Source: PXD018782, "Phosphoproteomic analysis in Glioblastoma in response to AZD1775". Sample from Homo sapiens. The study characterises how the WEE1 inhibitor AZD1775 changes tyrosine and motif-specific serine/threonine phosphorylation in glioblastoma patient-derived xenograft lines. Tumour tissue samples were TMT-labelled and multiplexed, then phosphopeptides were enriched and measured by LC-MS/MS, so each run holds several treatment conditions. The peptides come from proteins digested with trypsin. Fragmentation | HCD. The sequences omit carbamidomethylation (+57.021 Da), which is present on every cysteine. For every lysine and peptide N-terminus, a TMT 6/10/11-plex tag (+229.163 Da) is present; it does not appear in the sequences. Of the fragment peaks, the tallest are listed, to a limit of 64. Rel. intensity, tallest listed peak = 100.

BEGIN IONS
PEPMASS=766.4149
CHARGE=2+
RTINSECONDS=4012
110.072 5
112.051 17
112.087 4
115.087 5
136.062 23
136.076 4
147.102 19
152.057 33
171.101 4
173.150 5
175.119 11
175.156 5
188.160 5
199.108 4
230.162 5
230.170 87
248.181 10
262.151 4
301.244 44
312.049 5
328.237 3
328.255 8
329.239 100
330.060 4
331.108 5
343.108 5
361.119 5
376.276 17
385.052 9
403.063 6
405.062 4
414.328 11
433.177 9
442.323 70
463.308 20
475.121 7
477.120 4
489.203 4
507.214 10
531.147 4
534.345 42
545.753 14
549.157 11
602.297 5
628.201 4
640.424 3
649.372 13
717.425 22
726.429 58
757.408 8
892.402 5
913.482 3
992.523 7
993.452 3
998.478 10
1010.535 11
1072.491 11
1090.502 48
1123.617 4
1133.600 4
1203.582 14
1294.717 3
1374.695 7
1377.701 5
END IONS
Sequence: VLPTY[+79.9663]DASK
Assignment confidence: almost certain, 99%
Chemical formula: C61[13C]8H113N12[15N]2O22P; Monoisotopic mass: 1530.8101 Da; Bonds covered: 8 of 8; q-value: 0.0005; Source protein: Filamin-B (FLNB, O75369); Species: Homo sapiens; Measured neutral mass: 1530.815 Da; Residues whose order the peaks leave open: none
Fragment annotation: immonium Y 136.08 | internal PT 199.11 | whole tag 230.17 | a1+ 301.24 | b1+ 329.24 | y1+ 376.28 | a2+ 414.33 | b2+ 442.32 | y2+ 463.31 | internal TY[+79.9663]DA 531.15 | y3+ 534.35 | y7++ 545.75 | y8++ 602.30 | internal PTY[+79.9663]DA 628.20 | b4+ 640.42 | y4+ 649.37 | prec-H3PO4++ 717.43 | prec-H2O++ 757.41 | y5+ 892.40 | y6+ 993.45 | b6+ 998.48 | y7-H2O+ 1072.49 | y7+ 1090.50 | y8+ 1203.58